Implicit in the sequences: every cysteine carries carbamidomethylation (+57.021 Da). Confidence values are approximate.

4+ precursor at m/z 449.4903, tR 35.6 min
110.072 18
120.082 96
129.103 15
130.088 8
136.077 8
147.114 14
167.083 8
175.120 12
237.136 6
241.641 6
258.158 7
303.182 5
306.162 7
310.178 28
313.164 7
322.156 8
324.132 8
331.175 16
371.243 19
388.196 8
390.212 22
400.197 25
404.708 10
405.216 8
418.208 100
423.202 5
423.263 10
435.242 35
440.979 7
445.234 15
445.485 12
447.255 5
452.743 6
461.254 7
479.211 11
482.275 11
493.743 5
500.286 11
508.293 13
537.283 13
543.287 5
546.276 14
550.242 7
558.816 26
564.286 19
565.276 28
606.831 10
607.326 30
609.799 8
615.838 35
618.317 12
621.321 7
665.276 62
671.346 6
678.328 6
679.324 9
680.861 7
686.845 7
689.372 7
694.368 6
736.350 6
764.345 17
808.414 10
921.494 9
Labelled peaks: 147.114 is y1, 310.178 is y2, 423.263 is y3, 689.372 is y5, 508.293 is y8(2+), 558.816 is y9(2+), 615.838 is y10(2+), 331.175 is b3, 418.208 is b4, 565.276 is b5, 679.324 is b6, 618.317 is b11(2+), 686.845 is b12(2+), 129.103 is y1-H2O, 130.088 is y1-NH3, 606.831 is y10-H2O(2+), 607.326 is y10-NH3(2+), 680.861 is y11-NH3(2+), 313.164 is b3-H2O, 400.197 is b4-H2O, 609.799 is b11-NH3(2+), 678.328 is b12-NH3(2+), 303.182 is a3, 390.212 is a4, 537.283 is a5, 445.234 is p-NH3(4+), 110.072 is Imm-H, 120.082 is Imm-F, 136.077 is Imm-Y, 445.485 is p-NH3(4+) 13C
Proposed peptide: RSSSFNTGRIEHLYK (prob. 99%)
Modified residues: none | Theoretical neutral mass: 1793.9173 Da | Mass error: +8.2 ppm | Matched intensity: 62% | Backbone bonds with an ion: 10 of 14 | Protein match: GDP-mannose 4,6 dehydratase (GMDS, O60547)

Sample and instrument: Sample organism: Homo sapiens. Digestion of the proteins employed trypsin. MS/MS fragmentation: HCD.